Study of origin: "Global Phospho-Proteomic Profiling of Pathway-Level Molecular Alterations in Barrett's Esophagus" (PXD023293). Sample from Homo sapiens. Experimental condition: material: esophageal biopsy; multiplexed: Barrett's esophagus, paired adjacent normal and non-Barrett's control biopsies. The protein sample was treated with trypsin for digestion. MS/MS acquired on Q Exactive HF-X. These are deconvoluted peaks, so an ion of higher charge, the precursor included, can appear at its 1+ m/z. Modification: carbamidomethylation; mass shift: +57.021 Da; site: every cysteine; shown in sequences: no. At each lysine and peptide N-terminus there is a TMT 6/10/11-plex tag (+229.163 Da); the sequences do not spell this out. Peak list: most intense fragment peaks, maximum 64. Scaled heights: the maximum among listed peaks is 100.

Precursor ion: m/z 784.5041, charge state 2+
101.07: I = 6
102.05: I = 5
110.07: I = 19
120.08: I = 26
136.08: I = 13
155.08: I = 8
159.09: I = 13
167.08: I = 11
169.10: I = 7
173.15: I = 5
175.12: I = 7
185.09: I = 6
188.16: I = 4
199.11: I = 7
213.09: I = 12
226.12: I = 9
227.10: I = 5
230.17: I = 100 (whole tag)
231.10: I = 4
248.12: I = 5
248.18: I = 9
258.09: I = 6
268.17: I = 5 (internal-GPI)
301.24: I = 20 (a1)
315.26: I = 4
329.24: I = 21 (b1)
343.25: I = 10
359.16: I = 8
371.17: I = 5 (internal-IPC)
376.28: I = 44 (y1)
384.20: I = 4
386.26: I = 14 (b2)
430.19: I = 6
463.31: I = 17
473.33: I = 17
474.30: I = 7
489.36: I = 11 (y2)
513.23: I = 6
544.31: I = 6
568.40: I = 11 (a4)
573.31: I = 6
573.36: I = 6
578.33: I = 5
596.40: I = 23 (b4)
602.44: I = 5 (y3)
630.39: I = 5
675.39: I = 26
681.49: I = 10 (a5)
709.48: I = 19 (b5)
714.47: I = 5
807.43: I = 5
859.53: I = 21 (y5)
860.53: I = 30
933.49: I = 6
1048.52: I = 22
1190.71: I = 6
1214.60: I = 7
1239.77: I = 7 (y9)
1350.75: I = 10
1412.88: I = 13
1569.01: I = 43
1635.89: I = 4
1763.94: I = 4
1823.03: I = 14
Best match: VGPIIPCILK
Estimated confidence: secure, 99%
Mods: only the fixed ones; Matched intensity: 39%; Bond coverage: 7 of 9; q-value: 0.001; From protein: Stalled ribosome sensor GCN1 (GCN1, Q92616); Order not shown by the fragments: P3-I4, P6-C7